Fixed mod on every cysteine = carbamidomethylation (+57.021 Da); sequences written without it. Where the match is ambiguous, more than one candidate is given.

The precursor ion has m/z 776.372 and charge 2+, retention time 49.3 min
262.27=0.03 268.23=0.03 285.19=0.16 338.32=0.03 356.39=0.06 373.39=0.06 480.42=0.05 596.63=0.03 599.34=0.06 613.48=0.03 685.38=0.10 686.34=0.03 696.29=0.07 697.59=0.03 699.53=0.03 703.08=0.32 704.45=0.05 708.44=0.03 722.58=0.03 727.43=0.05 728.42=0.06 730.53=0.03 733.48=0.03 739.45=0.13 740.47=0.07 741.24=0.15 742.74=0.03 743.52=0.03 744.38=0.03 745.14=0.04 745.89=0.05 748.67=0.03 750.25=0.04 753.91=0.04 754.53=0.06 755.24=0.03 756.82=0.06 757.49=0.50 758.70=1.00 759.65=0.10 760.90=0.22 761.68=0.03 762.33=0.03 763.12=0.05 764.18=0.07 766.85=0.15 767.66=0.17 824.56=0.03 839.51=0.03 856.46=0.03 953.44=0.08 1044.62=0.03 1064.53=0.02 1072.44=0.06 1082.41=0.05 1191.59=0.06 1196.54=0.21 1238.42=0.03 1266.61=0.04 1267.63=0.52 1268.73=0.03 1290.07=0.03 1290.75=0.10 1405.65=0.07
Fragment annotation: y2 at 268.23, b2 at 285.19, b3-H2O at 338.32, y4 at 480.42, b5 at 599.34, y6 at 696.29, y12 2+ at 703.08, b6 at 728.42, precursor-H2O 2+ at 767.66, y7 at 824.56, b7 at 856.46, y8 at 953.44, y9-H2O at 1064.53, b9 at 1072.44, y9 at 1082.41, y10 at 1196.54, b11-H2O at 1266.61, y11 at 1267.63, y11 13C at 1268.73
Rank 1: FHANEEQSELVDK[Label:13C(6)]
Certainty: very high, 99%
Also possible: n/a
Molecular formula: C60[13C]6H100N18O25
Monoisotopic mass: 1550.7308 Da
Explained intensity: 34%
Cleavages seen: 9 of 12
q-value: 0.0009
Organism: Saccharomyces cerevisiae

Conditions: Biological source: Saccharomyces cerevisiae. Conditions of this sample: run type: fraction series; material: daughter cells; time: one synchronized cell cycle from virgin G1 cells; fraction: 4. For digestion, trypsin was used. Instrument: LTQ Orbitrap. Fragment tolerance: 0.5 m/z.